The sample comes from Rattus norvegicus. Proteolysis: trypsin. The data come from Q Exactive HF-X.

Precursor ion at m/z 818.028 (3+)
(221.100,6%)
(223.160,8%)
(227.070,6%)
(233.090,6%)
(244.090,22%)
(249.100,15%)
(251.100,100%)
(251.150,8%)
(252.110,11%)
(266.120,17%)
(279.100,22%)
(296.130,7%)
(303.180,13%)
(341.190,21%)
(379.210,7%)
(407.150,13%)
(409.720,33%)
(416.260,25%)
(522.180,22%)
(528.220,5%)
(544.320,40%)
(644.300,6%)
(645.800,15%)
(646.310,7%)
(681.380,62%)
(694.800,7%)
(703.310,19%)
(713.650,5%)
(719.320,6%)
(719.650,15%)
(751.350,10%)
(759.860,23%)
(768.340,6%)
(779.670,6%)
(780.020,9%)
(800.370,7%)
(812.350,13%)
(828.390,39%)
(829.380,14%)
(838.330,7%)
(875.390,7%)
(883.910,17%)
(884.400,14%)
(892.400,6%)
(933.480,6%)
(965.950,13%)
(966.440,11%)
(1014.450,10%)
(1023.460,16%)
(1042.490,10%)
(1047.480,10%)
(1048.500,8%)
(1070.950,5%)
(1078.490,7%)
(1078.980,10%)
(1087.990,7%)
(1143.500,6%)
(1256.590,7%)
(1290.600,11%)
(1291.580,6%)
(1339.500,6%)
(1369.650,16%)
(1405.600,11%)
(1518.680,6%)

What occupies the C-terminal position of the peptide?
R (arginine).

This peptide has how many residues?
Peptide length = 19 residues.

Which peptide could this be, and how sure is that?
DYQDFQHLDNENDHHQLQR
Confidence: high, 99%

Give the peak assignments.
ion	m/z
y2	303.180
y3	416.260
y4	544.320
y5	681.380
y5(2+)	341.190
y6(2+)	409.720
y7	933.480
y10	1290.600
y10(2+)	645.800
y11	1405.600
y11(2+)	703.310
y12	1518.680
y12(2+)	759.860
y13(2+)	828.390
y14(2+)	892.400
y15(2+)	965.950
y16(2+)	1023.460
b2	279.100
b3	407.150
b4	522.180
y11-NH3(2+)	694.800
y12-NH3(2+)	751.350
y14-NH3(2+)	883.910
y16-H2O(2+)	1014.450
y17-H2O(2+)	1078.490
y17-NH3(2+)	1078.980
a2	251.100
p-NH3(3+)	812.350
int(HL)	251.150
int(QHL)	379.210
int(DFQH)	528.220

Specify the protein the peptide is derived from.
Asialoglycoprotein receptor 1 (Asgr1, P02706), residues 4 to 22.

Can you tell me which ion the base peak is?
m/z 251.100 is a2: the first 2 residues (DY), charge 1+, minus CO.